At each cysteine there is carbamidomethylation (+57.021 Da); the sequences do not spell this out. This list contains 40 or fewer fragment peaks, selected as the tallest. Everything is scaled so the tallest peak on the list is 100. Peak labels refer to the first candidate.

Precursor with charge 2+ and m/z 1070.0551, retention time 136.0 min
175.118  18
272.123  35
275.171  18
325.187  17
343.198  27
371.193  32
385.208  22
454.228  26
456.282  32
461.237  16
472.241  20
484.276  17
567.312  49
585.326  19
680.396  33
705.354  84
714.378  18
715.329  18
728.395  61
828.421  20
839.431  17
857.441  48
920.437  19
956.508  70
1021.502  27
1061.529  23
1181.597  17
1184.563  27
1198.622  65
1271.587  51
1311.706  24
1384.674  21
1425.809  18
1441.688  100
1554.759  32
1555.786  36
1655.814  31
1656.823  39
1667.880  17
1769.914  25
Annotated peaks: 272.123 b(2); 275.171 y(3); 343.198 a(3); 371.193 b(3); 456.282 a(4); 461.237 y(5); 484.276 b(4); 567.312 b(5)-H2O; 585.326 b(5); 680.396 b(6)-H2O; 705.354 y(7); 828.421 y(16)^2; 920.437 y(9); 1021.502 y(10); 1061.529 prec-NH3^2; 1184.563 y(11); 1271.587 y(12); 1384.674 y(13); 1441.688 y(14); 1554.759 y(15); 1655.814 y(16); 1656.823 y(16) iso1
Match: [+27.9949]-KDVLTIGLSYTSQPFGEGAK
Certainty: likely, 70%
Alternative assignments: K[+27.9949]DVLTIGLSYTSQPFGEGAK - unlikely, 15%
Protein: Porin (aq_1862, O67714); Position in protein: 236-255; Observed mass: 2138.096 Da

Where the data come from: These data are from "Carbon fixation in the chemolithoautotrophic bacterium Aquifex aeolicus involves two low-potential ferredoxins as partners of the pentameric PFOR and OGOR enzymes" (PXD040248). The analysed material came from Aquifex aeolicus. Sample details: strain: VF5; material: cells; medium: SME mineral medium with thiosulfate under H2/CO2; time: late exponential phase; extract: total protein extract (5% SDS), S-Trap digestion. The protease used was trypsin. Spectra from Q Exactive, fragmentation method HCD.